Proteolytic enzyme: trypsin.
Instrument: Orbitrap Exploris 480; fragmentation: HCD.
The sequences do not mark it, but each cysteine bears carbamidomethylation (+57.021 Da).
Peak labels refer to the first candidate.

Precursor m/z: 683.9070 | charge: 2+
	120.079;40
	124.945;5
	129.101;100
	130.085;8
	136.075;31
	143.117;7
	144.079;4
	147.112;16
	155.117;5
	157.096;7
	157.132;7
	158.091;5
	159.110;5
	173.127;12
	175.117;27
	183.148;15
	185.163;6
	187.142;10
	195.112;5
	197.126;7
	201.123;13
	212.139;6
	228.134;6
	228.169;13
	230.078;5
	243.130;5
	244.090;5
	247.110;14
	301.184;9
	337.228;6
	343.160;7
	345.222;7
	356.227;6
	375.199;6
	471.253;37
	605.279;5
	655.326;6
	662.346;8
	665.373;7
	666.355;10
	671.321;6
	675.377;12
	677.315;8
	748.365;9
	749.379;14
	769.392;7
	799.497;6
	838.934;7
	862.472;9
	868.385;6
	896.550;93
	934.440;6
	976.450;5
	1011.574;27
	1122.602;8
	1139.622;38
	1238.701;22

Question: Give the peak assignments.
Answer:
ion	m/z
y1	175.117
y3	345.222
y7	799.497
y8	896.550
y9	1011.574
y11	1238.701
b2	228.169
b3	356.227
b4	471.253
y1-NH3	158.091
y10-NH3	1122.602
VQD internal	343.160

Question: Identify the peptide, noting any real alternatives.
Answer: {"KVQDPLEIVGLR": 0.99}

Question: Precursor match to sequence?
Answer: The theoretical value, m/z 683.9063, yields a relative error of +1.1 ppm.

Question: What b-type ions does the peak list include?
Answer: b2, b3 and b4.